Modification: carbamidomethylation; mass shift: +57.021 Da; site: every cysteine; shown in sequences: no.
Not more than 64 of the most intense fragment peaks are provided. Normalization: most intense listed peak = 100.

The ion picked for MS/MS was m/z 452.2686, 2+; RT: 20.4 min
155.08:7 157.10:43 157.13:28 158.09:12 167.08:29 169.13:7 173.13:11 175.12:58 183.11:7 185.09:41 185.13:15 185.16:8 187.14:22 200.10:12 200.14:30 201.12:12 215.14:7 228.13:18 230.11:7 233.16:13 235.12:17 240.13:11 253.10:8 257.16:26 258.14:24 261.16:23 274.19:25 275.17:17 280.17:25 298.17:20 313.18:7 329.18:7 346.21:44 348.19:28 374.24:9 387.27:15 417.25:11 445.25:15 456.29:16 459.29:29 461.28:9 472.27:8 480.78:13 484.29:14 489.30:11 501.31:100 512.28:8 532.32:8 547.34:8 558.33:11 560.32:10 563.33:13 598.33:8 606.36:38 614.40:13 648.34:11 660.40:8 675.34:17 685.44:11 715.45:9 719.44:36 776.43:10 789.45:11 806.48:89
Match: PSLFIAQK - 0.99
Share of listed intensity explained: 46%
Backbone bonds with an ion: 6 of 7
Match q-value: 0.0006
Termini: one end was not made by the enzyme
Order taken from the database: Q7-K8
Peak assignments:
155.08 7 unassigned
157.10 43 a2
157.13 28 unassigned
158.09 12 unassigned
167.08 29 b2-18
169.13 7 unassigned
173.13 11 unassigned
175.12 58 unassigned
183.11 7 unassigned
185.09 41 b2
185.13 15 unassigned
185.16 8 unassigned
187.14 22 unassigned
200.10 12 unassigned
200.14 30 unassigned
201.12 12 unassigned
215.14 7 unassigned
228.13 18 unassigned
230.11 7 unassigned
233.16 13 unassigned
235.12 17 unassigned
240.13 11 unassigned
253.10 8 unassigned
257.16 26 y2-18
258.14 24 y2-17
261.16 23 unassigned
274.19 25 unassigned
275.17 17 y2
280.17 25 b3-18
298.17 20 b3
313.18 7 IAQ internal
329.18 7 y3-17
346.21 44 y3
348.19 28 SLF internal
374.24 9 LFI internal
387.27 15 unassigned
417.25 11 a4
445.25 15 b4
456.29 16 unassigned
459.29 29 y4
461.28 9 SLFI internal
472.27 8 unassigned
480.78 13 unassigned
484.29 14 unassigned
489.30 11 unassigned
501.31 100 unassigned
512.28 8 unassigned
532.32 8 unassigned
547.34 8 unassigned
558.33 11 b5
560.32 10 unassigned
563.33 13 unassigned
598.33 8 unassigned
606.36 38 y5
614.40 13 unassigned
648.34 11 unassigned
660.40 8 unassigned
675.34 17 unassigned
685.44 11 unassigned
715.45 9 unassigned
719.44 36 y6
776.43 10 unassigned
789.45 11 y7-17
806.48 89 y7

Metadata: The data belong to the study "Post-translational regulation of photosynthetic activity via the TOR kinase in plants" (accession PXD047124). Sample species: Nicotiana benthamiana. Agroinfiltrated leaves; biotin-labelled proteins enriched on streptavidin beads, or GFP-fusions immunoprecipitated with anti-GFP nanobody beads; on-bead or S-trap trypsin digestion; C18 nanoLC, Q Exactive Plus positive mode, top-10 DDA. Conditions of this sample: material: leaf; treatment: vehicle (DMSO). Proteins were cut into peptides with trypsin. The fragments were produced by HCD.